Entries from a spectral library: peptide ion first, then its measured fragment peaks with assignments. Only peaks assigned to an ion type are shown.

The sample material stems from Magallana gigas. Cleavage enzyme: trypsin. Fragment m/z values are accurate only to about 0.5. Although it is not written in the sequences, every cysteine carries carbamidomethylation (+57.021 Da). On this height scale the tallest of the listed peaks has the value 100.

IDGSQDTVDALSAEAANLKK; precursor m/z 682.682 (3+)
229.09 3 b(2)
355.27 3 b(4)-H2O
501.43 3 b(5)
615.89 7 y(12)++
644.53 23 y(6)
645.40 6 y(6) 13C
715.85 9 y(14)++
773.66 35 y(7) or y(15)++
837.63 38 y(16)++
881.08 8 y(17)++
909.65 100 y(18)++
958.10 13 y(19)-H2O++
967.15 53 y(19)++
Match probability: 0.99

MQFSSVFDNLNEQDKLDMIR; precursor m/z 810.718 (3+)
260.18 5 b(2)
631.50 3 y(10)++
662.35 3 b(6)-H2O
799.27 26 a(7)
876.10 24 y(14)++
892.56 3 b(15)++
925.66 13 y(15)++
969.15 15 y(16)++
1012.69 27 y(17)++
1086.26 100 y(18)++
Match probability: 0.99

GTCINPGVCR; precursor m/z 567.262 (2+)
301.16 6 b(3)-H2O
319.17 7 b(3)
335.20 11 y(2)
404.28 5 a(4)
432.23 14 b(4)
433.17 3 b(4) 13C
434.28 2 y(3)
488.43 30 y(8)++
491.31 2 y(4)
529.17 9 b(5)-NH3
530.22 2 b(5)-NH3 13C
546.16 25 b(5)
547.20 6 b(5) 13C
558.45 100 precursor-H2O++
588.29 53 y(5)
589.27 17 y(5) 13C
702.34 47 y(6)
703.40 11 y(6) 13C
782.36 4 b(8)-NH3
799.38 5 b(8)
800.29 2 b(8) 13C
815.47 9 y(7)
816.47 3 y(7) 13C
959.52 2 b(9)
Match probability: 0.99

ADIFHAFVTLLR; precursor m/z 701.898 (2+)
478.93 66 y(8)++
502.32 26 y(4)
556.30 22 a(5)
584.30 30 b(5)
601.42 31 y(5)
608.98 100 y(10)++
655.39 45 b(6)
656.35 18 b(6) 13C
692.62 42 precursor-H2O++
748.40 70 y(6)
749.48 36 y(6) 13C
802.49 24 b(7) or y(7)-NH3
819.55 90 y(7)
820.49 45 y(7) 13C
901.40 14 b(8)
956.48 53 y(8)
957.56 35 y(8) 13C
Match probability: 0.99